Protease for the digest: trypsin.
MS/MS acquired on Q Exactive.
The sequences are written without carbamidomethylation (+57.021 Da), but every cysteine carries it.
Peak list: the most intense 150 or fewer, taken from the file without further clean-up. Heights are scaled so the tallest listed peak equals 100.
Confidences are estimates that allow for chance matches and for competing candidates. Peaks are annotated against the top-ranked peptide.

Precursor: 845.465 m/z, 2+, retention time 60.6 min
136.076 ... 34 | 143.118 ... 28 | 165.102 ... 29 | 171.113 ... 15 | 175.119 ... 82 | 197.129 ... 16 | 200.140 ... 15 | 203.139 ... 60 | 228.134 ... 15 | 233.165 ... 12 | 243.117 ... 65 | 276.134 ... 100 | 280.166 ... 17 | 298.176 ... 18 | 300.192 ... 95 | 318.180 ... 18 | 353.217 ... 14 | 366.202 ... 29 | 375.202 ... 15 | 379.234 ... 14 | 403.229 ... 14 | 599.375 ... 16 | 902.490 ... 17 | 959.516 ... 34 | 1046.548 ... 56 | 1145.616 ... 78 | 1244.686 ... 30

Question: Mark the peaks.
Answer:
* 175.119 = y1 +R
* 403.229 = y3 +LD
* 902.490 = y8
* 959.516 = y9 +G
* 1046.548 = y10 +S
* 1145.616 = y11 +V
* 1244.686 = y12 +V
* 171.113 = b2 +GI
* 318.180 = b3 +F
* 143.118 = a2
* 375.202 = int. FQV

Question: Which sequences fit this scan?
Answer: GIFQVVSGGTVLQ(deam)LDR
Confidence: 95%

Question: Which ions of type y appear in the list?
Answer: y1, y3, y8, y9, y10, y11 and y12.

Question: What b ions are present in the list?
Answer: b2 and b3.

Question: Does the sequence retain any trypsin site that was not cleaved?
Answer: No missed sites.

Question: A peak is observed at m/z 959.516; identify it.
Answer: At m/z 959.516: y9, corresponding to the last 9 residues (GGTVLQLDR), charge 1+.